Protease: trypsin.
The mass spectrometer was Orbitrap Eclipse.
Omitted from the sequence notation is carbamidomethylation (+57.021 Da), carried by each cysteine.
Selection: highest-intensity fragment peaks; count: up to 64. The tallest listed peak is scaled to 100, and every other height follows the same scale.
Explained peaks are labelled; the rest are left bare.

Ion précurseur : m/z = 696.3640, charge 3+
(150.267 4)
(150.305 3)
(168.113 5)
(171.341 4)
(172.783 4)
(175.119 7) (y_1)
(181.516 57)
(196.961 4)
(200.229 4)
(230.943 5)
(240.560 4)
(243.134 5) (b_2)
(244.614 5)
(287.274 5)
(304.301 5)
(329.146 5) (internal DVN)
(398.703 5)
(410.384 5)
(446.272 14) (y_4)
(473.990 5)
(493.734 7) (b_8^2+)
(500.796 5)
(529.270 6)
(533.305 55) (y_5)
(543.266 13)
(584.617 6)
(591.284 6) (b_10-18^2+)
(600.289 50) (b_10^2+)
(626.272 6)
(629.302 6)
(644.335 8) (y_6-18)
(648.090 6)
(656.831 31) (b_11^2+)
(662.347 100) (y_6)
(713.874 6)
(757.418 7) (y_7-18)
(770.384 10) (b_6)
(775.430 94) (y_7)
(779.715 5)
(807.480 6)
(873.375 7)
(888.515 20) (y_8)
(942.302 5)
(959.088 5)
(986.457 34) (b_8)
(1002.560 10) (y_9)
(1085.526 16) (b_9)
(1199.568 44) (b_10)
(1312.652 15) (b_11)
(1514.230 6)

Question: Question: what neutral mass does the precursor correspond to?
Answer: Mass (neutral) 2086.070 Da, computed as (m/z − 1.00728) × 3.

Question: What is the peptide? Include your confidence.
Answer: IEYHNLTDVNIIESGTLR
Chance of being right: 0.99

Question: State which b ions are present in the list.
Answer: b2, b6, b8, b9, b10 and b11.

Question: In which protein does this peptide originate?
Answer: Uncharacterized protein (CHLRE_12g509900v5, A0A2K3D2P3), residues 38 to 55.

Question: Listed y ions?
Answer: y1, y4, y5, y6, y7, y8 and y9.